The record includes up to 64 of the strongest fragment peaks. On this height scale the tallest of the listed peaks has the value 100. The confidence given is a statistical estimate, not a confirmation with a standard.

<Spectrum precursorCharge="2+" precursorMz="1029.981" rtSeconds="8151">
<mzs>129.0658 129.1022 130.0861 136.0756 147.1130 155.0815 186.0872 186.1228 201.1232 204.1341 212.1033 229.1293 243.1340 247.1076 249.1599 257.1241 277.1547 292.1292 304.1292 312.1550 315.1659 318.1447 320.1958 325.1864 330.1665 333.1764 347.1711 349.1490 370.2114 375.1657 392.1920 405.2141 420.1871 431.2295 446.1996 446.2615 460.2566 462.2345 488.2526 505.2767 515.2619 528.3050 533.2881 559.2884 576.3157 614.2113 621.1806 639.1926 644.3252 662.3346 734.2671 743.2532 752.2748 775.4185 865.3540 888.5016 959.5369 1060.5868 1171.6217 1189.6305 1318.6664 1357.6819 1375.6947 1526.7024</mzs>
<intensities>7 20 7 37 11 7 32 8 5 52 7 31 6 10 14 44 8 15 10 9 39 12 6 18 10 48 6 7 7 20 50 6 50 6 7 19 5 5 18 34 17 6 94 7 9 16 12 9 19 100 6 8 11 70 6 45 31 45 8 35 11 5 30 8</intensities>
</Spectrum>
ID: GAGAYIC(+47.98)GEETALIESIEGK
How sure: probable, 90%
Formula: C86H139N21O35S
Explained intensity: 79%
Backbone bonds with an ion: 17 of 19
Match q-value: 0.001
Taxon: Mus musculus
Observed mass: 2057.947 Da
Labelled peaks:
ion	m/z
b2	129.0658
y1-18	129.1022
y1-17	130.0861
imm. Y	136.0756
y1	147.1130
b3	186.0872
y2-18	186.1228
int SI	201.1232
y2	204.1341
a4	229.1293
int IE	243.1340
int YI-28	249.1599
b4	257.1241
int YI	277.1547
int GAY	292.1292
int IES-18	312.1550
y3-18	315.1659
int IES	330.1665
y3	333.1764
a5	392.1920
int GAYI	405.2141
b5	420.1871
y4	446.2615
b6-18	515.2619
y5	533.2881
y6-18	644.3252
y6	662.3346
y7	775.4185
y8	888.5016
y9	959.5369
y10	1060.5868
y11-18	1171.6217
y11	1189.6305
y12	1318.6664
y13-18	1357.6819
y13	1375.6947

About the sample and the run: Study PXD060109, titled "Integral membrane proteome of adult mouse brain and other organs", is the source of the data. The origin of the sample is Mus musculus. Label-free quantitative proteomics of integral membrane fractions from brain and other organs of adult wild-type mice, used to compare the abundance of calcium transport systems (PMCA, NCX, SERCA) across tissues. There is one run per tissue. The sample: genotype: wild type; material: heart; extract: integral membrane fraction (carbonate-extracted); time: adult. The digesting enzyme was trypsin.